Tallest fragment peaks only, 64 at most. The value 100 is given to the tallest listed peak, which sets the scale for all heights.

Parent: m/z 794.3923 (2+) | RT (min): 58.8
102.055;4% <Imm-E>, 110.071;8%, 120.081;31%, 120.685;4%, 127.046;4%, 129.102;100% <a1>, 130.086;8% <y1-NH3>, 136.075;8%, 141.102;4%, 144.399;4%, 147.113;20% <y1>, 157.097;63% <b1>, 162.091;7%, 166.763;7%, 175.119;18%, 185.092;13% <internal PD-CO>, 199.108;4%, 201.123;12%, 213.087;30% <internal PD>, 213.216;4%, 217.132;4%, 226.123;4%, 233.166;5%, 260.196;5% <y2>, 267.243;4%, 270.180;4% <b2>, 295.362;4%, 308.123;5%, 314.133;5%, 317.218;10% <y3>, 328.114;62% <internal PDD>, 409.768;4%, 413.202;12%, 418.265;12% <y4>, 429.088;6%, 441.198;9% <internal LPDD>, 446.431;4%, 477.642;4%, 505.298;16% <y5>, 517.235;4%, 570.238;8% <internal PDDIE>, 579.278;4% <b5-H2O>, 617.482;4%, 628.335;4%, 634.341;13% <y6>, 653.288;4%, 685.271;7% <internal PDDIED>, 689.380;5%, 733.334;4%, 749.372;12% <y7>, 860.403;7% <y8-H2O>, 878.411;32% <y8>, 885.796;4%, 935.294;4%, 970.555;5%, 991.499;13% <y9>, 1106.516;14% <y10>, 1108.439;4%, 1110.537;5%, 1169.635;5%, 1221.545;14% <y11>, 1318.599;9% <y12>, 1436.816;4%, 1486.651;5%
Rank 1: (carb)-LLPDDIEDESTGLK
Confidence: 99%
Modified residues: carbamylation on the N-terminus; Monoisotopic mass: 1586.7675 Da; Precursor error: +1.6 ppm; Explained intensity: 68%; Organism: Homo sapiens; Observed mass: 1586.770 Da; Residues whose order the peaks leave open: none

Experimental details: Material from Homo sapiens was analysed. Sample conditions: clinical group: histologically normal; time: adult; material: CD4+ T cells; extract: basic reversed-phase peptide fractionation; method: basic reversed-phase fractionation, LTQ Orbitrap Velos; fraction: 20. Note that fragmentation was by HCD.